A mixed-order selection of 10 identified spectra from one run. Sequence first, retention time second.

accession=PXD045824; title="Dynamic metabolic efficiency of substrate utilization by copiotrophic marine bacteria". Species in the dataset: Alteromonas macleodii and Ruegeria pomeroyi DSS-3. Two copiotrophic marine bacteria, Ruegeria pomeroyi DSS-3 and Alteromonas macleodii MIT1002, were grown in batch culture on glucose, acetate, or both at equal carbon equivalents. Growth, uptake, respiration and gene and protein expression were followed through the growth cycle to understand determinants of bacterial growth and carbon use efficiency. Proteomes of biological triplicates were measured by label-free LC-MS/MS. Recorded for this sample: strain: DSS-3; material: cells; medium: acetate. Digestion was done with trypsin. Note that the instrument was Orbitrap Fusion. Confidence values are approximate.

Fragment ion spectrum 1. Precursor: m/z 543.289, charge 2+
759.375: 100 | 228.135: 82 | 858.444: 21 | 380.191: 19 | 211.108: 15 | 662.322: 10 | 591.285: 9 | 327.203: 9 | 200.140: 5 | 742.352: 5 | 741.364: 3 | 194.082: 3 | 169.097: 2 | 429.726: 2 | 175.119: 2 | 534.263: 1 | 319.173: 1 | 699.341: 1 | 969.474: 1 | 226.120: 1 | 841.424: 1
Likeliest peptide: VQVPAGSQSGR
Conf.: confident
Lower-ranked matches: -
Fragment matches: 759.375 (y8); 228.135 (b2); 858.444 (y9); 380.191 (y8++); 211.108 (b2-NH3); 662.322 (y7); 591.285 (y6); 327.203 (b3); 200.140 (a2); 742.352 (y8-NH3); 741.364 (y8-H2O); 169.097 (internal-PA); 429.726 (y9++); 175.119 (y1); 534.263 (y5); 319.173 (y3); 969.474 (y10-NH3); 226.120 (internal-PAG); 841.424 (y9-NH3)
Retention time: 36.6 min

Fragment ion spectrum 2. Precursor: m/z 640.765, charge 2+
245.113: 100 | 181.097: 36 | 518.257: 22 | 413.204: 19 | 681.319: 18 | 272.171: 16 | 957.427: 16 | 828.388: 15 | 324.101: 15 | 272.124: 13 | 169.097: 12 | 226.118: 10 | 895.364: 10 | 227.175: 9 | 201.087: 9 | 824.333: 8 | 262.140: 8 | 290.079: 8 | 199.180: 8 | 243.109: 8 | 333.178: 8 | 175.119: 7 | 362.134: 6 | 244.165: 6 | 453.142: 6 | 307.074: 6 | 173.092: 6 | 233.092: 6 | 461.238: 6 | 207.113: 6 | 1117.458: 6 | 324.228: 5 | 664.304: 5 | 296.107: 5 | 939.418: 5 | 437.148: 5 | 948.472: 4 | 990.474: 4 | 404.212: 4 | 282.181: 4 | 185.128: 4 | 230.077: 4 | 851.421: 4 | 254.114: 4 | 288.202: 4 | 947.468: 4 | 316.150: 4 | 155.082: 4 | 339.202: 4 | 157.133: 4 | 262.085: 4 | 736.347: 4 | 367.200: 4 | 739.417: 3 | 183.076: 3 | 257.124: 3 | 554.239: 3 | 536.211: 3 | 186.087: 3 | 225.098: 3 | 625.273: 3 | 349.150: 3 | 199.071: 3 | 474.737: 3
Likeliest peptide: YC[Carbamidomethyl]EFYGGAADK
Conf.: confident
Lower-ranked matches: -
Fragment matches: 245.113 (y2-NH3); 518.257 (y6); 681.319 (y7); 957.427 (y9); 828.388 (y8); 324.101 (b2); 262.140 (y2); 290.079 (internal-C[Carbamidomethyl]E); 333.178 (y3); 453.142 (b3); 461.238 (y5); 1117.458 (y10); 664.304 (y7-NH3); 296.107 (a2); 939.418 (y9-H2O); 437.148 (internal-C[Carbamidomethyl]EF); 404.212 (y4); 316.150 (y3-NH3); 262.085 (internal-C[Carbamidomethyl]E-CO); 257.124 (internal-GGAA); 186.087 (internal-GGA); 349.150 (internal-YGGA)
Retention time: 59.5 min

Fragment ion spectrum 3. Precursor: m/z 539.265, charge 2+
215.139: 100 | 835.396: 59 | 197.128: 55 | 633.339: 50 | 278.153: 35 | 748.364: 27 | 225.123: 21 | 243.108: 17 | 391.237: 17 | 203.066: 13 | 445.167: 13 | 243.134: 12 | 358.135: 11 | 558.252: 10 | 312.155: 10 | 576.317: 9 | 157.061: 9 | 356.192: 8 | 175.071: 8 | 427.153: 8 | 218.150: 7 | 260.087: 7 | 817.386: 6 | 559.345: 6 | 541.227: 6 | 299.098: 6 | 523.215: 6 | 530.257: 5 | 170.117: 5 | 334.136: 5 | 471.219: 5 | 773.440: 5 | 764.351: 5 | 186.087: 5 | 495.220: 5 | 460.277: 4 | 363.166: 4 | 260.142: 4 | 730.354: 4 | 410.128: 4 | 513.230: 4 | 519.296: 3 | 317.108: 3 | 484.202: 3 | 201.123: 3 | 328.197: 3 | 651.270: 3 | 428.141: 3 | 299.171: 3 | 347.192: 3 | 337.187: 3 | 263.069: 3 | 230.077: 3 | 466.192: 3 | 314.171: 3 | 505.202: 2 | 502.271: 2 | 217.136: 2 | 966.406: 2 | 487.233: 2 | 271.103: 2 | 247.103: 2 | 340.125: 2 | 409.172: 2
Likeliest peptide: ELSDGGQIMK
Conf.: confident
Lower-ranked matches: -
Fragment matches: 215.139 (a2); 835.396 (y8); 633.339 (y6); 278.153 (y2); 748.364 (y7); 225.123 (b2-H2O); 243.108 (internal-GGQ); 391.237 (y3); 203.066 (internal-SD); 243.134 (b2); 358.135 (internal-DGGQ); 312.155 (b3-H2O); 576.317 (y5); 356.192 (internal-GGQI); 175.071 (internal-SD-CO); 260.087 (internal-SDG); 817.386 (y8-H2O); 541.227 (b6-H2O); 530.257 (precursor-H2O++); 186.087 (internal-GQ); 260.142 (y2-H2O); 730.354 (y7-H2O); 519.296 (y4); 317.108 (internal-SDGG); 484.202 (b5-H2O); 201.123 (internal-LS); 299.171 (internal-GQI); 230.077 (internal-DGG); 502.271 (y4-NH3)
Probably mixed in: GTM[Oxidation]DVVLEAK (2+, m/z 539.78): 218.150 (y2); 347.192 (y3); 460.277 (y4); 559.345 (y5); 773.440 (y7)
Retention time: 52.8 min

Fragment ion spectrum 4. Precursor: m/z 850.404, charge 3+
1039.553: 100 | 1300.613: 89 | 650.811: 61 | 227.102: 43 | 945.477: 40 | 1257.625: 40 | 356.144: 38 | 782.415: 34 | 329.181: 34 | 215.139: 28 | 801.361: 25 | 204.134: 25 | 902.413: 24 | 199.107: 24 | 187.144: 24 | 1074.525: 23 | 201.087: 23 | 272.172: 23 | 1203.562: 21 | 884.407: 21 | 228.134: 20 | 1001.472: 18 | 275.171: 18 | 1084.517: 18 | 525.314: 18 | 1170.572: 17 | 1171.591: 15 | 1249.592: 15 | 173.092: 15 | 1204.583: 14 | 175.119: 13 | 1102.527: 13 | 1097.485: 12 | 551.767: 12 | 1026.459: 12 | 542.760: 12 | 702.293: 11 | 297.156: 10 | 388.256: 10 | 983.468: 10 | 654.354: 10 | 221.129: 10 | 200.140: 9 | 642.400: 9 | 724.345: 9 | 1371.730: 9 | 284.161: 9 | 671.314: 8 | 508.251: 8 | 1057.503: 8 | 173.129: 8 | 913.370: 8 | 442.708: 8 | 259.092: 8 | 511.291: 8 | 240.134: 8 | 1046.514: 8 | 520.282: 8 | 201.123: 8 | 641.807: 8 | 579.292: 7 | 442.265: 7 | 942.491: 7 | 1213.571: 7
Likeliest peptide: AEEEKDVTVTFPEEYGAEHLAGK
Conf.: confident
Lower-ranked matches: -
Fragment matches: 1300.613 (y12); 650.811 (y12++); 227.102 (internal-PE); 945.477 (y9); 356.144 (internal-PEE); 782.415 (y8); 801.361 (b7); 204.134 (y2); 902.413 (b8); 199.107 (internal-PE-CO); 1074.525 (y10); 201.087 (b2); 1203.562 (y11); 884.407 (b15++); 1001.472 (b9); 275.171 (y3); 1084.517 (b10-H2O); 525.314 (y5); 1249.592 (b11); 173.092 (a2); 1102.527 (b10); 551.767 (b10++); 542.760 (b10-H2O++); 702.293 (b6); 388.256 (y4); 983.468 (b9-H2O); 654.354 (y6); 724.345 (y13++); 1057.503 (y10-NH3); 173.129 (internal-VT-CO); 442.708 (b8-H2O++); 259.092 (internal-EE); 201.123 (internal-VT); 641.807 (y12-H2O++)
Probably mixed in: TLNLSMPGQDELKPR (2+, m/z 849.94): 175.119 (y1); 215.139 (b2); 272.172 (y2); 329.181 (b3); 442.265 (b4); 1039.553 (y9); 1257.625 (y11)
Retention time: 84.5 min

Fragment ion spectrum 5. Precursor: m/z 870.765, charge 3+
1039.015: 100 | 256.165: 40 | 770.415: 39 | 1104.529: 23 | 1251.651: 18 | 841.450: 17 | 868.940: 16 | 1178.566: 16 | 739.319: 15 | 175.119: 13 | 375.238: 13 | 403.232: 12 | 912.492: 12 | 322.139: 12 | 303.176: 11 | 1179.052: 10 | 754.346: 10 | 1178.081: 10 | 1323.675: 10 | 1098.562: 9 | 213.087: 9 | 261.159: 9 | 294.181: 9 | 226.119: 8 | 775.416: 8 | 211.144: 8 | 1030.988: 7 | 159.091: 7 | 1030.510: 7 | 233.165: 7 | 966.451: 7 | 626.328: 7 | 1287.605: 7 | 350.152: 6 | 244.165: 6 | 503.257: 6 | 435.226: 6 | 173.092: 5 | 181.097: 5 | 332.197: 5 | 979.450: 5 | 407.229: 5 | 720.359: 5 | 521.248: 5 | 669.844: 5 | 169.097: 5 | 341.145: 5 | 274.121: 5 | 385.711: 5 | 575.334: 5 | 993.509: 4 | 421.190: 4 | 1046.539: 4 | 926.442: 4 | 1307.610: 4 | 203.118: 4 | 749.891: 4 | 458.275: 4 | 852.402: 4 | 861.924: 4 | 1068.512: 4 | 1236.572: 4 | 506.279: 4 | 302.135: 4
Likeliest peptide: AALFMPQDGRAEPQWAAPAVAEGAR
Conf.: confident
Lower-ranked matches: -
Fragment matches: 1039.015 (y20++); 256.165 (b3); 770.415 (y8); 1104.529 (y21++); 841.450 (y9); 868.940 (y17++); 175.119 (y1); 375.238 (a4); 403.232 (b4); 912.492 (y10); 303.176 (y3); 1178.081 (y22++); 1323.675 (y13); 1098.562 (y11); 261.159 (internal-LF); 226.119 (internal-PQ); 159.091 (imm W); 1030.510 (y20-NH3++); 233.165 (internal-LF-CO); 1287.605 (b12); 503.257 (y5); 332.197 (internal-ALF); 169.097 (internal-AP); 341.145 (internal-PQD); 385.711 (y8++); 926.442 (y18++)
Retention time: 99.2 min

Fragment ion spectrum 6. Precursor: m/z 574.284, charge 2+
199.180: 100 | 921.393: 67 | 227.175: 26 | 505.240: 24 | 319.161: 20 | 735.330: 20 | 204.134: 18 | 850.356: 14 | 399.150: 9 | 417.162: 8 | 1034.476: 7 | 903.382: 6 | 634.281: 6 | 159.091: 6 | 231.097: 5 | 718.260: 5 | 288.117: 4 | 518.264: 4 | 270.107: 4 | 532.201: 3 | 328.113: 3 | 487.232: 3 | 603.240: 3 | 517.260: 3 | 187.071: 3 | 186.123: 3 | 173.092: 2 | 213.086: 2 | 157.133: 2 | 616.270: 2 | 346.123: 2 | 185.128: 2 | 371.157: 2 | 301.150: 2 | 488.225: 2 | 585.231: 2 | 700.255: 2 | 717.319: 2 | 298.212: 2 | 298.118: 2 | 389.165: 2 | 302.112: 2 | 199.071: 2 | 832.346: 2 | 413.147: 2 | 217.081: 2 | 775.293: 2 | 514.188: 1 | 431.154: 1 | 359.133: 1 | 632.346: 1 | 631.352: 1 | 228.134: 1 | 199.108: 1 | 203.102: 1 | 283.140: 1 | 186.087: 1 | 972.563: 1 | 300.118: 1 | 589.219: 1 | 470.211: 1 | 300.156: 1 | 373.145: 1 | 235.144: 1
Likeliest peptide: LIADTEWDGK
Conf.: confident
Lower-ranked matches: -
Fragment matches: 199.180 (a2); 921.393 (y8); 227.175 (b2); 505.240 (y4); 319.161 (y3); 735.330 (y6); 204.134 (y2); 850.356 (y7); 417.162 (internal-ADTE); 1034.476 (y9); 903.382 (y8-H2O); 634.281 (y5); 159.091 (imm W); 231.097 (internal-TE); 288.117 (internal-ADT); 270.107 (internal-ADT-H2O); 532.201 (internal-DTEW); 328.113 (internal-DTE-H2O); 487.232 (y4-H2O); 187.071 (internal-AD); 186.123 (y2-H2O); 213.086 (internal-TE-H2O); 157.133 (internal-IA-CO); 616.270 (y5-H2O); 346.123 (internal-DTE); 185.128 (internal-IA); 301.150 (y3-H2O); 717.319 (y6-H2O); 298.212 (b3); 302.112 (internal-WD); 199.071 (internal-DT-H2O); 832.346 (y7-H2O); 413.147 (internal-EWD-H2O); 217.081 (internal-DT); 431.154 (internal-EWD); 359.133 (internal-WDG); 203.102 (internal-TE-CO); 300.156 (internal-IAD)
Retention time: 70.2 min

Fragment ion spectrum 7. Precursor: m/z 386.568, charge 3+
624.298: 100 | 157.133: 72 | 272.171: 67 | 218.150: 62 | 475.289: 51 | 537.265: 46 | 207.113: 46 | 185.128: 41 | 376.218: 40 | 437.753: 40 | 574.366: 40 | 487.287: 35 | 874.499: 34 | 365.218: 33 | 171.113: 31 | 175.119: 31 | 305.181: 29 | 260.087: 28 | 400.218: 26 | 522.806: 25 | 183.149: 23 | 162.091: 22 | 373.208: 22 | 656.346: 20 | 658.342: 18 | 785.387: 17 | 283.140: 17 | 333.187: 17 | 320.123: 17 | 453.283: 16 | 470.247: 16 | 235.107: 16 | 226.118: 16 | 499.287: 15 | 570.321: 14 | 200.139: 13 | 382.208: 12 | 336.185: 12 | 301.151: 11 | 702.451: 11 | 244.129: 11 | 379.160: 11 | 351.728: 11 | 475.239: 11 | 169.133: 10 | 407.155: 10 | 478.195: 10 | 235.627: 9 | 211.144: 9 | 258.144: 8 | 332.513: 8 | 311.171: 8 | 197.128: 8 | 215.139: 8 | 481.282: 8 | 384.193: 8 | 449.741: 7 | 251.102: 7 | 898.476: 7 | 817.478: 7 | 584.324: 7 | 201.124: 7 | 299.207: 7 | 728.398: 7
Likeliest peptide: LAVGDKVVASAK
Conf.: confident
Lower-ranked matches: -
Fragment matches: 157.133 (a2); 218.150 (y2); 475.289 (y5); 185.128 (b2); 376.218 (y4); 437.753 (y9++); 487.287 (y10++); 874.499 (y9); 305.181 (y3); 400.218 (internal-VGDK); 522.806 (y11++); 200.139 (y2-H2O); 301.151 (internal-GDK); 702.451 (y7); 351.728 (y7++); 258.144 (internal-VAS); 817.478 (y8); 201.124 (y2-NH3)
Probably mixed in: FSGDFAK (2+, m/z 386.19): 235.107 (b2); 365.218 (y3); 407.155 (b4); 537.265 (y5); 624.298 (y6)
Retention time: 49.2 min

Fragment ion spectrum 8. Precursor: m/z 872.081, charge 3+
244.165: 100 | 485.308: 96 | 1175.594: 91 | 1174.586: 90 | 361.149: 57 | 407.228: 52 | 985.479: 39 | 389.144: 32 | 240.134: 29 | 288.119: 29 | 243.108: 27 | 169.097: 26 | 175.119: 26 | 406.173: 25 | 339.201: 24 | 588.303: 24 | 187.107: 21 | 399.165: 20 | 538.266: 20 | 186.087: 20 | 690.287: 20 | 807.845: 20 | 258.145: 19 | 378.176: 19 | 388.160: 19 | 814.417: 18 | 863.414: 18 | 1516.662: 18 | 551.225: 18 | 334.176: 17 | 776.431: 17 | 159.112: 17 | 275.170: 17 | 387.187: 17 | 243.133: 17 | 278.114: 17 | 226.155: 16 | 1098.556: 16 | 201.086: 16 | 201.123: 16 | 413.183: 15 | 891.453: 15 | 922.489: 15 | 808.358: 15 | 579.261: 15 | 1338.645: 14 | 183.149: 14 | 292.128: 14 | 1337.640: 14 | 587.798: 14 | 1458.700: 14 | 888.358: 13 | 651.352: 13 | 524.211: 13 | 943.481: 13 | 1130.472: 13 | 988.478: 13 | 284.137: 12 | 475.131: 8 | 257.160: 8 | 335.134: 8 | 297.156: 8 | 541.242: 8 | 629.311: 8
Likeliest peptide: VSAELEGKEVDDEDLNGYLMYPK
Conf.: confident
Lower-ranked matches: -
Fragment matches: 244.165 (y2); 407.228 (y3); 985.479 (y8); 240.134 (b3-H2O); 288.119 (internal-SAE); 169.097 (b2-H2O); 187.107 (b2); 538.266 (y4); 258.145 (b3); 1516.662 (b14); 334.176 (internal-GYL); 159.112 (a2); 387.187 (b4); 226.155 (y2-H2O); 1098.556 (y9); 651.352 (y5); 475.131 (internal-DDED); 335.134 (internal-NGY); 629.311 (b6)
Probably mixed in: QGGYYPWDYQPLQK (2+, m/z 871.91): 186.087 (b2); 243.108 (b3); 275.170 (y2); 406.173 (b4); 485.308 (y4); 776.431 (y6); 891.453 (y7); 1174.586 (y9)
Retention time: 101.8 min

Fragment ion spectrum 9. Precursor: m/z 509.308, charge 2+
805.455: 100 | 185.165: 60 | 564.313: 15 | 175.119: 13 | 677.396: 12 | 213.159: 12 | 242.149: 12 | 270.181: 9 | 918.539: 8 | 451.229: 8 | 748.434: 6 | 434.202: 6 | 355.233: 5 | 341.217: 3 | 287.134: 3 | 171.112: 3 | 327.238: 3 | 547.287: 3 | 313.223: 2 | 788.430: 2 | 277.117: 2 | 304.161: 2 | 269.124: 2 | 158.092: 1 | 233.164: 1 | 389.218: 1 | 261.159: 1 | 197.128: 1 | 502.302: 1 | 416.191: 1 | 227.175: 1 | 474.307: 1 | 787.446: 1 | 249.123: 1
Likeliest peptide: VIGAILFER
Conf.: confident
Lower-ranked matches: -
Fragment matches: 805.455 (y7); 185.165 (a2); 564.313 (y4); 175.119 (y1); 677.396 (y5); 213.159 (b2); 242.149 (internal-IGA); 270.181 (b3); 918.539 (y8); 451.229 (y3); 748.434 (y6); 434.202 (y3-NH3); 355.233 (internal-IGAI); 341.217 (b4); 287.134 (y2-NH3); 171.112 (internal-IG); 547.287 (y4-NH3); 313.223 (a4); 788.430 (y7-NH3); 277.117 (internal-FE); 304.161 (y2); 158.092 (y1-NH3); 233.164 (internal-LF-CO); 261.159 (internal-LF); 227.175 (internal-IL); 787.446 (y7-H2O); 249.123 (internal-FE-CO)
Retention time: 101.5 min

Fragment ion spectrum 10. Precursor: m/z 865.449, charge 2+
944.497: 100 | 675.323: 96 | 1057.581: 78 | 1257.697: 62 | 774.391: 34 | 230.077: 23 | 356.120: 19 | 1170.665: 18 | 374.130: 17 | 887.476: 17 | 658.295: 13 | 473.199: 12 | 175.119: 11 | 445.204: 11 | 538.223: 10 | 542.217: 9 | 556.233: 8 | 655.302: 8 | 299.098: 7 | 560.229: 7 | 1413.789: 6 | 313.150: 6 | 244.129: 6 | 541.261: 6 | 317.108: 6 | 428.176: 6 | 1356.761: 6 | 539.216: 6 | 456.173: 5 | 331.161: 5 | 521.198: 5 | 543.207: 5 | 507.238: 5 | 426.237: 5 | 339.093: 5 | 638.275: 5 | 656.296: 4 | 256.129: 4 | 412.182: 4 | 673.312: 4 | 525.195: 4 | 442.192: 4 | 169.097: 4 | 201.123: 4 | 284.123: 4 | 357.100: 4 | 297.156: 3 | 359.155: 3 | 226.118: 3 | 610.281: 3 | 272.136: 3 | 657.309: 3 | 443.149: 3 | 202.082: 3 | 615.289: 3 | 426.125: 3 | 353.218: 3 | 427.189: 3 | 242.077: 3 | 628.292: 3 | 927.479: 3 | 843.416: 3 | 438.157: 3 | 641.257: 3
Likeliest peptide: NDSGVSIIGLVPASMNR
Conf.: confident
Lower-ranked matches: -
Fragment matches: 944.497 (y9); 675.323 (y6); 1057.581 (y10); 1257.697 (y12); 774.391 (y7); 230.077 (b2); 356.120 (b4-H2O); 1170.665 (y11); 374.130 (b4); 887.476 (y8); 658.295 (y6-NH3); 473.199 (b5); 175.119 (y1); 445.204 (a5); 542.217 (b6-H2O); 655.302 (b7-H2O); 299.098 (b3-H2O); 560.229 (b6); 1413.789 (y14); 244.129 (internal-SGV); 317.108 (b3); 1356.761 (y13); 456.173 (b5-NH3); 331.161 (internal-SGVS); 543.207 (b6-NH3); 507.238 (y4); 256.129 (internal-PAS); 673.312 (b7); 169.097 (internal-PA); 201.123 (internal-SI); 357.100 (b4-NH3); 359.155 (internal-DSGV); 226.118 (internal-SGV-H2O); 272.136 (y2-NH3); 657.309 (y6-H2O); 202.082 (a2); 843.416 (b9)
Retention time: 108.8 min